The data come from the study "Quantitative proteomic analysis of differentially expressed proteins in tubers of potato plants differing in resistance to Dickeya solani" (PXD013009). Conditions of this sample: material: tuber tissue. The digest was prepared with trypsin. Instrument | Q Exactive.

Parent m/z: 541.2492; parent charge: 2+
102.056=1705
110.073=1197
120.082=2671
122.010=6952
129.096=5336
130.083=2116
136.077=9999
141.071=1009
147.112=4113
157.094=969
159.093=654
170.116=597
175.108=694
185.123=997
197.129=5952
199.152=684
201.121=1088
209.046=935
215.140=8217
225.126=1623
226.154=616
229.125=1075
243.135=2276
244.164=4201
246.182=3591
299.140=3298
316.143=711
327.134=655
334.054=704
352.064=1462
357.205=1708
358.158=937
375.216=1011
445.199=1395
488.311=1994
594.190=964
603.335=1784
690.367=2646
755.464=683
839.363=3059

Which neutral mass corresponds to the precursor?
That works out to 1080.484 Da: (m/z − 1.00728) × 2.

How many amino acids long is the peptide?
9 residues in total.

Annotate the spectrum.
147.112 = y1 +K, 246.182 = y2 +V, 488.311 = y4 +LE, 603.335 = y5 +D, 690.367 = y6 +S, 839.363 = y7 +C(mmts), 243.135 = b2 +EL, 594.190 = b5 +C(mmts)SD, 225.126 = b2-H2O, 102.056 = a1, 215.140 = a2, 334.054 = int C(mmts)SD-H2O, 352.064 = int C(mmts)SD, 358.158 = int DLE

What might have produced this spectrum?
ELC(mmts)SDLEVK (confident)